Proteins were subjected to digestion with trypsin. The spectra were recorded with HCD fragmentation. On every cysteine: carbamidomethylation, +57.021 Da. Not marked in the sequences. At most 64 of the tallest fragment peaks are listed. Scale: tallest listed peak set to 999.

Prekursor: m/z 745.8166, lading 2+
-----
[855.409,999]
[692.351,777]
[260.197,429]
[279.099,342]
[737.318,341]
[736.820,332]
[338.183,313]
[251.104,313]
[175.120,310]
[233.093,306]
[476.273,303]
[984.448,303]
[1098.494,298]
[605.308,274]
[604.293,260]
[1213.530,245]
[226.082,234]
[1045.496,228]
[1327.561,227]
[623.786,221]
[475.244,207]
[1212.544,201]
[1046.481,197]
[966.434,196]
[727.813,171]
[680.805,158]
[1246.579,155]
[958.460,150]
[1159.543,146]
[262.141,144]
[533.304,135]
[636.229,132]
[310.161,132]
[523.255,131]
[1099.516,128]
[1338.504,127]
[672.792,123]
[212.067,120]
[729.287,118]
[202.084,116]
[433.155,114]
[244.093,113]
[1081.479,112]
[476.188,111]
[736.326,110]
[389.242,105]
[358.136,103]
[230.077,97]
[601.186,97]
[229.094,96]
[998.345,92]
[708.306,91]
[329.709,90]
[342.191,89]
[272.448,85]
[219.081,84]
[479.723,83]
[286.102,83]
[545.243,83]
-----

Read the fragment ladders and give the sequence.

The precursor, m/z 745.8166 with charge state 2+, has neutral mass 1489.619 Da.

The y series goes from the C-terminus, and its starting value is water plus a proton (19.018):
y2 260.197: +241.179 = a mass that would fit K + L/I
y3 389.242: +129.045 = E
y4 476.273: +87.031 = S
y5 605.308: +129.035 = E
y6 692.351: +87.043 = S
y7 855.409: +163.058 = Y
y8 984.448: +129.039 = E
y9 1098.494: +114.046 = N
y10 1212.544: +114.050 = N
y11 1327.561: +115.017 = D
Subtracting the last y ion from MH+: 163.06 = Y

Series: b; read from: N-terminus; start: a proton (1.007):
b2 279.099: +278.092 = a mass that would fit D + Y, or F + M, or M + M(+15.99)
b(n) 636.229: +357.130 = an unresolved gap

Partial sequence: YDNNEYSESE[241.179].

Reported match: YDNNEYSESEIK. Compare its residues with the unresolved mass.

The gap of 241.179 is IK, calculated 241.179.
Total: 1489.621 Da calculated, 1489.619 Da from the precursor.

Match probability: 90%
Annotation: internal DN-CO (202.08), internal NE-H2O (226.08), internal NN (229.09), internal DN (230.08), internal NE (244.09), a2+ (251.10), y2+ (260.20), b2+ (279.10), internal NNE (358.14), y3+ (389.24), internal SESE (433.16), y4+ (476.27), y5+ (605.31), b5+ (636.23), y6+ (692.35), precursor-H2O++ (736.82), precursor-NH3++ (737.32), y7+ (855.41), y8-H2O+ (966.43), y8+ (984.45), b8-NH3+ (998.35), y9-NH3+ (1081.48), y9+ (1098.49), y10+ (1212.54), y11+ (1327.56)